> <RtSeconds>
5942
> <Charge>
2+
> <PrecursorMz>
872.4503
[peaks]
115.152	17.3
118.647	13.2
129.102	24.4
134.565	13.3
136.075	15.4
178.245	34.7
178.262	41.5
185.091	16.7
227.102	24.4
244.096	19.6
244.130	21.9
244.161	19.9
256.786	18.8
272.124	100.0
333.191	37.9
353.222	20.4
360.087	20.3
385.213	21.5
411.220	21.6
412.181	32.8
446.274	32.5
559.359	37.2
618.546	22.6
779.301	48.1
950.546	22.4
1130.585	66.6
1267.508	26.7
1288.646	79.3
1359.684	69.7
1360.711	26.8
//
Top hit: GDVLASAGDDGQVLLWK, very likely, 90%
Calculated mass: 1742.8839 Da
Matched intensity: 49%
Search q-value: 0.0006
Neutral mass: 1742.886 Da
Annotated peaks:
ion	m/z
y2	333.191
y3	446.274
y4	559.359
y10	1130.585
y12	1288.646
y13	1359.684
b3	272.124
y1-18	129.102
a3	244.130

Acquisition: The sample: organism: Saccharomyces cerevisiae. The sample was digested using trypsin. For these spectra the fragmentation method was HCD.